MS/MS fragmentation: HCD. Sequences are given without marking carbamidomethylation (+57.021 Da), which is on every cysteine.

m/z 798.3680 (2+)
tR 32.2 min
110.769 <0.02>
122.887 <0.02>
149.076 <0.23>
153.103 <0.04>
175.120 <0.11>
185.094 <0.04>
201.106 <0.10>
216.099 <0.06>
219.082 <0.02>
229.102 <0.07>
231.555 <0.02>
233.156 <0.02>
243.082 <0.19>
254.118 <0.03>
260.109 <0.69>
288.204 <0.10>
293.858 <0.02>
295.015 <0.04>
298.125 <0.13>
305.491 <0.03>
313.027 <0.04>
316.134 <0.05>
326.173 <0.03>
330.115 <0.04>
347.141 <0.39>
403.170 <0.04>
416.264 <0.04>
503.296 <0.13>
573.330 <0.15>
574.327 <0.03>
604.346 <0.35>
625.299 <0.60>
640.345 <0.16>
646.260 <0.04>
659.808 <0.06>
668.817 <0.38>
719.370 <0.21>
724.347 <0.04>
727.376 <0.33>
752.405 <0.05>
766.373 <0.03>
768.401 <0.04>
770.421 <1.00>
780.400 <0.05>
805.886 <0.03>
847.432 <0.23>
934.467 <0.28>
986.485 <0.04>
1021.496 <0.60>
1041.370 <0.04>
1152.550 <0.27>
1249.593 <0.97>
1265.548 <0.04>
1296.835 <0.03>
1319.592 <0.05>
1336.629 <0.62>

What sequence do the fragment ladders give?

Charge 2+ and m/z 798.3680 put the neutral mass of the precursor at 1594.721 Da.

The y ions, taken from the C-terminus, build up from water plus a proton (19.018):
y1 175.120: +156.102 = R
y2 288.204: +113.084 = L/I
y3 416.264: +128.060 = Q
y4 503.296: +87.032 = S
y5 604.346: +101.050 = T
y6 719.370: +115.024 = D
y7 847.432: +128.062 = Q
y8 934.467: +87.035 = S
y9 1021.496: +87.029 = S
y10 1152.550: +131.054 = M
y11 1249.593: +97.043 = P
y12 1336.629: +87.036 = S
Whole peptide (MH+) minus the last y ion: 259.10 = a mass that would fit C(+57.02) + V, or M + Q

From the N-terminus, the b series, with one proton (1.007) as its origin:
b2 260.109: +259.102 = a mass that would fit C(+57.02) + V, or M + Q
b3 347.141: +87.032 = S

What the steps support is <gap 259.102>SPMSSQDTSQLR; they leave the rest open. Mass does not tell L from I, so L stands for either.

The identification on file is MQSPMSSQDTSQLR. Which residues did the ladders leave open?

259.102 Da is MQ, whose residues add up to 259.099.
Its calculated mass is 1594.708 Da, and the precursor gives 1594.721.

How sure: 0.99
Fragment matches: y1 175.120 | internal-SP 185.094 | internal-PM-CO 201.106 | internal-QS 216.099 | internal-MS 219.082 | internal-PM 229.102 | b2-NH3 243.082 | b2 260.109 | y2 288.204 | internal-SPM-H2O 298.125 | internal-SPM 316.134 | b3-NH3 330.115 | b3 347.141 | internal-SPMS 403.170 | y3 416.264 | y4 503.296 | y5 604.346 | y11^2+ 625.299 | y12-H2O^2+ 659.808 | y12^2+ 668.817 | y6 719.370 | y7 847.432 | y8 934.467 | y9 1021.496 | y10 1152.550 | y11 1249.593 | y12-NH3 1319.592 | y12 1336.629